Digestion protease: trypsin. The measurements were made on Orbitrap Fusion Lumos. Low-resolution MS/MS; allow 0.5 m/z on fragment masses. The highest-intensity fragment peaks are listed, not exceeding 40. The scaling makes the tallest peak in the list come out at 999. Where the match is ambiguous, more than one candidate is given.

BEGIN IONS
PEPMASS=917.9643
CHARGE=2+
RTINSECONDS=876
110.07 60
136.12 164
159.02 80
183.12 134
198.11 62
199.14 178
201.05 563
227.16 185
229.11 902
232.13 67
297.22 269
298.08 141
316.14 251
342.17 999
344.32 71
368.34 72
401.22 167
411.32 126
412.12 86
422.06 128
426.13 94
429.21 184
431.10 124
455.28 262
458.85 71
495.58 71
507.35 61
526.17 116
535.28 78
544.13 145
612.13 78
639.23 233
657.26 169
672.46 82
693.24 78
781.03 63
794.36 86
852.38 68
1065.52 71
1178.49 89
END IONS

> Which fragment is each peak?
342.17: b3, 229.11: b2, 201.05: a2, 455.28: b4, 639.23: b6-H2O, 657.26: b6, 422.06: y3, 1178.49: y11, 794.36: y7, 693.24: y6, 535.28: y4, 1065.52: y10

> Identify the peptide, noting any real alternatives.
DLLLSDIPSSTASLC[Carbamidomethyl]SR (0.99)

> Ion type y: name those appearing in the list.
y3, y4, y6, y7, y10 and y11.